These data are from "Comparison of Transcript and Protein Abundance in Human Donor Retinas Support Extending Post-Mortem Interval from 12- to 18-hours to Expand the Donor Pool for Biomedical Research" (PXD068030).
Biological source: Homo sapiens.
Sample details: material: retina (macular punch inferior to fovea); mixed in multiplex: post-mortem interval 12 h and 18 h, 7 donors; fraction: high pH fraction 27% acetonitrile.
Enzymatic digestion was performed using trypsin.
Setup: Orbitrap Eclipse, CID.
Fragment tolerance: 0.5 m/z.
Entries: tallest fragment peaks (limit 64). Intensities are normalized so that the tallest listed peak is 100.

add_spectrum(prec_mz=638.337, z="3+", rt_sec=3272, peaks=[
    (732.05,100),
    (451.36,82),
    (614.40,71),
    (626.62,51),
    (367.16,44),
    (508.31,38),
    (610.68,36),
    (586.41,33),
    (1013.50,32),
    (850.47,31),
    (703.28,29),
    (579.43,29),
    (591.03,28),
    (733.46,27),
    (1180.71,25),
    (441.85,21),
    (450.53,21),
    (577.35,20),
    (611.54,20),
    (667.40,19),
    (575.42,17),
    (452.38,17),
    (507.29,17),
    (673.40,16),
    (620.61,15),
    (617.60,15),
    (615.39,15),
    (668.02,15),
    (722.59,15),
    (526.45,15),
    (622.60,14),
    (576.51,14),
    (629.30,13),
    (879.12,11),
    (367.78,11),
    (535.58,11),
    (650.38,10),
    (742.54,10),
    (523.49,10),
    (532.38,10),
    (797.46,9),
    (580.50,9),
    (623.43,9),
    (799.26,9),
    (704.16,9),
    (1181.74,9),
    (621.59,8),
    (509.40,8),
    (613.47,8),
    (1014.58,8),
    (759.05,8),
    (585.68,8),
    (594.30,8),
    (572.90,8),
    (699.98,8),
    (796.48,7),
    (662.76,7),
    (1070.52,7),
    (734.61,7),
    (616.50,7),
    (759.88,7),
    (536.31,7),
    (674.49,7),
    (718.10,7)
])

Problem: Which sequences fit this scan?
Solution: [TMTpro]-TEEWYGTQYK[TMTpro]
Posterior probability: 99%

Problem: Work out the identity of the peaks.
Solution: 451.36 is y1; 614.40 is y2; 742.54 is y3; 532.38 is y6++; 850.47 is b4; 1013.50 is b5; 1070.52 is b6; 586.41 is b7++; 650.38 is b8++; 732.05 is b9++; 577.35 is b7-H2O++; 507.29 is b5++ or a2; 452.38 is y1 M+1; 615.39 is y2 M+1; 1014.58 is b5 M+1

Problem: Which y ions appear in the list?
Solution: y1, y2, y3 and y6.